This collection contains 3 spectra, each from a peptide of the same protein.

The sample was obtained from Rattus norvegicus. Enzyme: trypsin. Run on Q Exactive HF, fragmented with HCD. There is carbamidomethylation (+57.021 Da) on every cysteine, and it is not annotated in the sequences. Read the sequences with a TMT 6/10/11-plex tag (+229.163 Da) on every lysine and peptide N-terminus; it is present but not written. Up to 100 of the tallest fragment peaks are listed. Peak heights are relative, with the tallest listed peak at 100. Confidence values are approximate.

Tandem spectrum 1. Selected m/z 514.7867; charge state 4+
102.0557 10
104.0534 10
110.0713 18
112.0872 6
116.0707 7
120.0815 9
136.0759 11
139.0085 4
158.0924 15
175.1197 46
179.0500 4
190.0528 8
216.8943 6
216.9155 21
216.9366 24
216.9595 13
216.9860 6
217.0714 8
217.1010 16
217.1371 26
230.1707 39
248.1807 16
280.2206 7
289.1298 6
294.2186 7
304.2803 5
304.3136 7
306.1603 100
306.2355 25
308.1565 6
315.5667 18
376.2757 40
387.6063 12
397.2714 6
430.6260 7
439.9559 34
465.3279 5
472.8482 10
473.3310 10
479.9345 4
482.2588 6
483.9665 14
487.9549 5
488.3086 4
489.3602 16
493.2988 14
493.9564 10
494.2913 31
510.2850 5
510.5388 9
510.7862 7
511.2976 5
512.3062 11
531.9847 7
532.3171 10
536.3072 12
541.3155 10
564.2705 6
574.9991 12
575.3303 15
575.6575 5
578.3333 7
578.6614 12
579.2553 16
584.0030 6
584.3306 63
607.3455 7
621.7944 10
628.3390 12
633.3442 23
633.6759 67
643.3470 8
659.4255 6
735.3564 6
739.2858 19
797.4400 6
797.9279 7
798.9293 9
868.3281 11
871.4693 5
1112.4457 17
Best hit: KKPFECGSEMR
Conf.: 99%
Peaks accounted for: y1 175.1197; y2 306.1603; y5 579.2553; y6 739.2858; y7 868.3281; y9 1112.4457; y10^2 735.3564; b1^2 294.2186; b2^2 472.8482; b2^3 315.5667; b5^2 659.4255; b5^3 439.9559; b6^3 493.2988; b7^3 512.3062; b8^3 541.3155; b9^3 584.3306; y1-NH3 158.0924; y2-NH3 289.1298; prec-H2O^4 510.2850; Imm-E 102.0557; Imm-M 104.0534; Imm-R-NH3 112.0872; Imm-F 120.0815; cleaved tag 230.1707; prec-H2O^4 M+1 510.5388; prec-H2O^4 M+2 510.7862

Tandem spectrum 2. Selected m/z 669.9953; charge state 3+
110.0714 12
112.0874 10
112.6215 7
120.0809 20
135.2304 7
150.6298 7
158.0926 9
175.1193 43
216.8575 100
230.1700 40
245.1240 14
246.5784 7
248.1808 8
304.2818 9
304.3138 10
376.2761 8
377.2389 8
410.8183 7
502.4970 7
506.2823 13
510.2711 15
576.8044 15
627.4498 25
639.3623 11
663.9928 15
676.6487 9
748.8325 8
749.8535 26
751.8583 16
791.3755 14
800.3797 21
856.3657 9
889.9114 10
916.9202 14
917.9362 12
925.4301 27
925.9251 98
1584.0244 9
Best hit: FECKECGETFSR
Conf.: 99%
Peaks accounted for: y1 175.1193; y4 510.2711; y7 856.3657; y10^2 751.8583; b1 377.2389; b2 506.2823; b5^2 576.8044; b8^2 749.8535; b9^2 800.3797; y1-NH3 158.0926; y2-NH3 245.1240; b9-H2O^2 791.3755; prec-H2O^3 663.9928; Imm-R-NH3 112.0874; Imm-F 120.0809; cleaved tag 230.1700

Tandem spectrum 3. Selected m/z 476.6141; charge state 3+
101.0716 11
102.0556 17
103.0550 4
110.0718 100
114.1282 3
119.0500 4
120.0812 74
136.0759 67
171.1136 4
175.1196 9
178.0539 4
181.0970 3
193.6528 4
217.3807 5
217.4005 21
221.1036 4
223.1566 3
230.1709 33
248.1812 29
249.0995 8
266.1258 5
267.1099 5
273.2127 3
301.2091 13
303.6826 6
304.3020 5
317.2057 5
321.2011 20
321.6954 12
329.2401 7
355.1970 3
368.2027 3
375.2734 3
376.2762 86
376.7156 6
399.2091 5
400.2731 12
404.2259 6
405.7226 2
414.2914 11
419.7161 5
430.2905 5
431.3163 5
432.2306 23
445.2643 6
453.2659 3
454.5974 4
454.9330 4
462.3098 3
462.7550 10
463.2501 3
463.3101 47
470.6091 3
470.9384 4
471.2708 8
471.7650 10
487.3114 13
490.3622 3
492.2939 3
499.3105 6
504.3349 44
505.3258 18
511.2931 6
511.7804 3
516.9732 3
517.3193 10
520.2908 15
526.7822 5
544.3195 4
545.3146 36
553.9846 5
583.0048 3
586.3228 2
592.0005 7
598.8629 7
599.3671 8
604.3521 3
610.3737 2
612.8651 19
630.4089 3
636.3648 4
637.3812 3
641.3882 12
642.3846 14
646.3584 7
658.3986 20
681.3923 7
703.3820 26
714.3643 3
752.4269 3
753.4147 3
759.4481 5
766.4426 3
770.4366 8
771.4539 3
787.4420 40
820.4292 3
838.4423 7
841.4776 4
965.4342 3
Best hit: SDLIEHQK
Conf.: 99%
Peaks accounted for: y1 376.2762; y2 504.3349; y3 641.3882; y3^2 321.2011; y4 770.4366; b1 317.2057; b2 432.2306; b3 545.3146; b4 658.3986; b5 787.4420; b6^2 462.7550; b7^2 526.7822; y2-NH3 487.3114; y4-H2O 752.4269; y4-NH3 753.4147; y4-H2O^2 376.7156; a3 517.3193; a5 759.4481; prec-H2O^3 470.6091; prec-NH3^3 470.9384; Imm-Q 101.0716; Imm-E 102.0556; Imm-H 110.0718; cleaved tag 230.1709

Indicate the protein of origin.
Paternally-expressed gene 3 protein (Peg3, A0A8I5Y6D0).